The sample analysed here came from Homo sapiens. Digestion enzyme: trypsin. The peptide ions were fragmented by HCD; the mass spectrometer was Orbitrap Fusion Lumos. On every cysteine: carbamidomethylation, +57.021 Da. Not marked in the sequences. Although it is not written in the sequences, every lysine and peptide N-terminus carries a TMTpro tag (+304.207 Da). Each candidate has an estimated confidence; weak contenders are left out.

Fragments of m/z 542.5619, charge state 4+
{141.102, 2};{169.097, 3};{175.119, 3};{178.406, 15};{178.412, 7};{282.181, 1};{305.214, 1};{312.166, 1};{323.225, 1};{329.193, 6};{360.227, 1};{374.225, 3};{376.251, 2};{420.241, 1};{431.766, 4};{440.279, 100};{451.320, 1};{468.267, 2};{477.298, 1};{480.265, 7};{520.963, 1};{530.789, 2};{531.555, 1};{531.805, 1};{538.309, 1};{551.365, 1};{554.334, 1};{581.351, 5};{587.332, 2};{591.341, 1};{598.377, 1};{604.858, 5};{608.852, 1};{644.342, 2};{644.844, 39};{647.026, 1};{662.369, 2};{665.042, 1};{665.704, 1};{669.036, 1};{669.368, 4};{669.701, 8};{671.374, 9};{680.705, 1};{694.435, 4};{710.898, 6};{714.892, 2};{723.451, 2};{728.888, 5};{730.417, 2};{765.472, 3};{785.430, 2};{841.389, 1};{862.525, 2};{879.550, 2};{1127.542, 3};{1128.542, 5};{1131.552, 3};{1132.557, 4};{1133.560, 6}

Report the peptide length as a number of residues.
Peptide length = 17 residues.

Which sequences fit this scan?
{"ATNRPDTLDPALLRPGR": "very strong, 99%"}

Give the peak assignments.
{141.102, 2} int. PA-CO;{169.097, 3} int. PA;{175.119, 3} y1+;{178.406, 15} ?;{178.412, 7} ?;{282.181, 1} int. PAL;{305.214, 1} intact tag;{312.166, 1} y3-NH3+;{323.225, 1} ?;{329.193, 6} y3+;{360.227, 1} ?;{374.225, 3} b4++;{376.251, 2} b1+;{420.241, 1} ?;{431.766, 4} y8-NH3++;{440.279, 100} y8++;{451.320, 1} ?;{468.267, 2} y4-NH3+;{477.298, 1} b2+;{480.265, 7} b6++;{520.963, 1} ?;{530.789, 2} b7++;{531.555, 1} ?;{531.805, 1} ?;{538.309, 1} precursor-NH3++++;{551.365, 1} int. PALLR;{554.334, 1} y10++;{581.351, 5} y5-NH3+;{587.332, 2} b8++;{591.341, 1} b3+;{598.377, 1} y5+;{604.858, 5} y11++;{608.852, 1} ?;{644.342, 2} ?;{644.844, 39} b9++;{647.026, 1} ?;{662.369, 2} y12++;{665.042, 1} b16+++;{665.704, 1} ?;{669.036, 1} ?;{669.368, 4} ?;{669.701, 8} ?;{671.374, 9} ?;{680.705, 1} ?;{694.435, 4} y6-NH3+;{710.898, 6} y13++;{714.892, 2} ?;{723.451, 2} ?;{728.888, 5} b11++;{730.417, 2} b4-NH3+;{765.472, 3} y7-NH3+;{785.430, 2} b12++;{841.389, 1} ?;{862.525, 2} y8-NH3+;{879.550, 2} y8+;{1127.542, 3} ?;{1128.542, 5} ?;{1131.552, 3} ?;{1132.557, 4} ?;{1133.560, 6} ?

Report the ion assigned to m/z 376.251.
m/z 376.251 is b1+: the first residue (A), charge 1+.

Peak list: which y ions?
y1, y3, y5, y8, y10, y11, y12 and y13.

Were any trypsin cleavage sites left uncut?
No site was missed.